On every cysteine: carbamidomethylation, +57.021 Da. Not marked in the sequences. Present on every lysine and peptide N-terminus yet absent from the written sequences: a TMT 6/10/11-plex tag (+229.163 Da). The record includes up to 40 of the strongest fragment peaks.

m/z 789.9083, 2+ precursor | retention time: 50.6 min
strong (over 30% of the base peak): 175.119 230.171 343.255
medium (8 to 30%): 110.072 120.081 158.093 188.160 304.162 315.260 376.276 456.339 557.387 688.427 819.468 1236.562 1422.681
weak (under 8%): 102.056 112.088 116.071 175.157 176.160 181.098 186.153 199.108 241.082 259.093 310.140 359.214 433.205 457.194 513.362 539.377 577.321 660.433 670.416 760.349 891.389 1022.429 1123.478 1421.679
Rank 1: LLTMMPTEEER (0.99)
PTMs: only the fixed ones | Molecular formula: C64[13C]4H116N15[15N]O22S2 | Theoretical neutral mass: 1577.7996 Da | Cleavages seen: 8 of 10 | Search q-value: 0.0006 | From protein: FH1/FH2 domain-containing protein 1 (Fhod1, Q6P9Q4) | Position in protein: 768-778
Labelled peaks:
imm(E)	102.06
imm(R-NH3)	112.09
y1-NH3	158.09
y1	175.12
internal-PT-H2O	181.10
internal-PT	199.11
tag ion	230.17
internal-EE-H2O	241.08
internal-EE	259.09
y2	304.16
a1	315.26
b1	343.26
y3	433.21
b2	456.34
internal-PTEE	457.19
b3-H2O	539.38
b3	557.39
a4	660.43
b4-H2O	670.42
b4	688.43
y6	760.35
b5	819.47
y7	891.39
y8	1022.43
y9	1123.48
y10	1236.56

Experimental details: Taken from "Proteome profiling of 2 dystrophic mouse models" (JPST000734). Biological source: Mus musculus. enzyme=trypsin. Precursors were fragmented using HCD; instrument: Q Exactive.